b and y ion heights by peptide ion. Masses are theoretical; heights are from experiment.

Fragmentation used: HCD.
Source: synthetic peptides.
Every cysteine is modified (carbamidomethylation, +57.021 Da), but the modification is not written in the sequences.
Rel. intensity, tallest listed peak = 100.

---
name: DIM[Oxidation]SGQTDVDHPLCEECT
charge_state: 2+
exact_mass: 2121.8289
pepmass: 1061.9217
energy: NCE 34
peaks:
  120.066: 4  # y1
  229.118: 74  # b2
  280.096: 74  # y2
  376.154: 100  # b3
  409.139: 7  # y3
  463.186: 7  # b4
  520.207: 4  # b5
  538.181: 1  # y4
  630.255: 7  # y10++
  648.266: 6  # b6
  698.212: 8  # y5
  749.313: 5  # b7
  811.296: 2  # y6
  864.340: 2  # b8
  908.349: 45  # y7
  1045.408: 12  # y8
  1160.435: 9  # y9
  1215.495: 3  # b11
  1259.503: 7  # y10
  1312.547: 2  # b12
  1374.530: 7  # y11
  1425.631: 2  # b13
  1475.578: 9  # y12

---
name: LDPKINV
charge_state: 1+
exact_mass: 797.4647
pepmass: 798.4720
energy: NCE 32
peaks:
  232.129: 3  # y2
  326.171: 2  # b3
  345.213: 8  # y3
  454.266: 13  # b4
  473.308: 8  # y4
  567.350: 29  # b5
  570.361: 100  # y5
  681.393: 6  # b6
  685.388: 1  # y6

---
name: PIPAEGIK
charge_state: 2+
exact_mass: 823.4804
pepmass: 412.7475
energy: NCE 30
peaks:
  147.113: 6  # y1
  211.144: 15  # b2
  260.197: 2  # y2
  307.679: 13  # y6++
  317.218: 8  # y3
  446.261: 7  # y4
  517.298: 7  # y5
  614.351: 100  # y6
  727.435: 4  # y7

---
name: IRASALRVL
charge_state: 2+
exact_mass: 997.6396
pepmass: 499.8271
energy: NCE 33
peaks:
  132.102: 5  # y1
  231.170: 4  # y2
  270.192: 6  # b2
  341.230: 1  # b3
  384.746: 31  # b7++
  387.271: 2  # y3
  428.262: 2  # b4
  434.280: 5  # b8++
  443.285: 100  # y8++
  499.299: 14  # b5
  571.393: 3  # y5
  612.383: 8  # b6
  658.425: 9  # y6
  729.462: 32  # y7

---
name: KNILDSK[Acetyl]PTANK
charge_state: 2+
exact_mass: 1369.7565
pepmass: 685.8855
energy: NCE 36
peaks:
  147.113: 25  # y1
  243.145: 18  # b2
  261.156: 25  # y2
  332.193: 18  # y3
  356.229: 24  # b3
  433.241: 10  # y4
  469.313: 11  # b4
  530.293: 100  # y5
  584.340: 5  # b5
  671.372: 3  # b6
  700.399: 5  # y6
  787.431: 20  # y7
  841.478: 17  # b7
  902.458: 23  # y8
  1015.542: 31  # y9
  1128.626: 14  # y10
  1242.669: 6  # y11

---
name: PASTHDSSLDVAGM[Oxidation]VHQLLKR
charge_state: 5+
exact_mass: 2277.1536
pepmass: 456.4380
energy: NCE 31
peaks:
  169.097: 9  # b2
  175.119: 20  # y1
  247.622: 1  # b5++
  303.214: 8  # y2
  305.135: 6  # b6++
  347.539: 1  # y8+++
  348.651: 8  # b7++
  357.177: 2  # b4
  366.546: 5  # y9+++
  390.225: 4  # y10+++
  392.167: 21  # b8++
  397.753: 26  # y6++
  416.298: 9  # y3
  447.288: 15  # y7++
  448.709: 5  # b9++
  494.236: 3  # b5
  506.223: 100  # b10++
  520.805: 9  # y8++
  529.382: 13  # y4
  549.316: 60  # y9++
  555.757: 2  # b11++
  584.835: 49  # y10++
  609.263: 5  # b6
  634.369: 7  # y11++
  657.441: 23  # y5
  691.882: 4  # y12++
  696.295: 2  # b7
  783.327: 9  # b8
  794.500: 23  # y6
  893.568: 7  # y7
  1011.438: 17  # b10

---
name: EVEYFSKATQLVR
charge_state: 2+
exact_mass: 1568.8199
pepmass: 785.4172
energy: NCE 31
peaks:
  175.119: 27  # y1
  229.118: 30  # b2
  274.187: 5  # y2
  358.161: 54  # b3
  387.271: 8  # y3
  408.259: 3  # y7++
  451.775: 11  # y8++
  515.330: 8  # y4
  521.224: 14  # b4
  525.309: 19  # y9++
  606.840: 49  # y10++
  616.378: 32  # y5
  668.293: 5  # b5
  671.362: 46  # y11++
  687.415: 73  # y6
  720.896: 14  # y12++
  815.510: 41  # y7
  902.542: 100  # y8
  954.457: 5  # b8
  1049.610: 73  # y9
  1212.674: 30  # y10
  1341.716: 22  # y11

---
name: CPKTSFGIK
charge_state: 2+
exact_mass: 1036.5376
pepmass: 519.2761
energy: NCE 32
peaks:
  147.113: 100  # y1
  258.091: 11  # b2
  260.197: 11  # y2
  276.163: 3  # y5++
  317.218: 12  # y3
  386.186: 7  # b3
  389.681: 2  # b7++
  390.734: 26  # y7++
  439.261: 52  # y8++
  464.287: 7  # y4
  551.319: 17  # y5
  574.265: 4  # b5
  652.366: 53  # y6
  721.334: 8  # b6
  778.355: 52  # b7
  780.461: 40  # y7
  877.514: 20  # y8
  891.439: 29  # b8